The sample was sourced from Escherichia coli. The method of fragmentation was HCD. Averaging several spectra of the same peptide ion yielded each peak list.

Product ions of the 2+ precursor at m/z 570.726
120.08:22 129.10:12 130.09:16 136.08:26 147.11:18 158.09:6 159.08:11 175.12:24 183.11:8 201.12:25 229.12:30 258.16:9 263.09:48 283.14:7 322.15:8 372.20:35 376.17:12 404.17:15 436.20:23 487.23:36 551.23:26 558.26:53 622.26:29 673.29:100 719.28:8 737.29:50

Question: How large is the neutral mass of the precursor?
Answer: Applying (m/z − 1.00728) × 2 yields 1139.437 Da.

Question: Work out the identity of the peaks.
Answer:
ion	m/z
y1 +R	175.12
y2 +M(+15.99)	322.15
y3 +N	436.20
y4 +D	551.23
y5 +A	622.26
y6 +D	737.29
b3 +C(+39.99)FI	404.17
y1-NH3	158.09
y2-CH4SO	258.16
y3-CH4SO	372.20
y4-CH4SO	487.23
y5-CH4SO	558.26
y6-CH4SO	673.29
y6-H2O	719.28
a2	263.09
a3	376.17
internal-ID-CO	201.12
internal-ID	229.12
F immonium	120.08

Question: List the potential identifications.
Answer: C(+39.99)FIDADNM(+15.99)R (firm)

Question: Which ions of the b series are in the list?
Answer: b3.